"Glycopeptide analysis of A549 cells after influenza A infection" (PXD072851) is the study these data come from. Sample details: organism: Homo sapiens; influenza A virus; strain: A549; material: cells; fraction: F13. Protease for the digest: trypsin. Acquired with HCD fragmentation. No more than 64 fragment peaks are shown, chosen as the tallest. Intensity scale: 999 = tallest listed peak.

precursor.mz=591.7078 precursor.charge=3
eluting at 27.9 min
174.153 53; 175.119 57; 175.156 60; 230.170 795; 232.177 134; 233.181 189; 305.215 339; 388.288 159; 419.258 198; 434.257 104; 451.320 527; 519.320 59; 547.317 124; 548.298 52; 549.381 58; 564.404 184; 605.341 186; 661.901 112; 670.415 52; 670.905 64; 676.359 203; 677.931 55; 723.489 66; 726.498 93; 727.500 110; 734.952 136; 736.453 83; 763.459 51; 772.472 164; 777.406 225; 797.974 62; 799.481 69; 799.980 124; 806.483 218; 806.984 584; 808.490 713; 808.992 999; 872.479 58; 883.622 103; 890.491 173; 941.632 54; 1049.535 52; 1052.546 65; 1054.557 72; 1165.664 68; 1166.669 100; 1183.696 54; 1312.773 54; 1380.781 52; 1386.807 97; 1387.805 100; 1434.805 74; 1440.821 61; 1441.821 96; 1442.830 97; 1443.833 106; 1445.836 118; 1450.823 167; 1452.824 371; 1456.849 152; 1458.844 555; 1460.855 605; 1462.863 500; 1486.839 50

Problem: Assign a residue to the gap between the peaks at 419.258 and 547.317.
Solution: The two peaks differ by 128.059; this matches glutamine (Q), residue mass 128.059.

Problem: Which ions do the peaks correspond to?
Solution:
- 451.320: y1 +K[TMTpro]
- 883.622: y2 +K[TMTpro]
- 549.381: y4^2 +TI
- 677.931: y6^2 +QE
- 419.258: b1 +[TMTpro]-N
- 547.317: b2 +Q
- 676.359: b3 +E
- 777.406: b4 +T
- 890.491: b5 +I
- 661.901: b6^2 +K[TMTpro]
- 872.479: b5-H2O
- 519.320: a2
- 305.215: tag ion

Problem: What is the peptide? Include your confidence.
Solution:
1. [TMTpro]-NQETIK[TMTpro]K[TMTpro]: 99%

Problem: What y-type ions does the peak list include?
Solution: y1, y2, y4 and y6.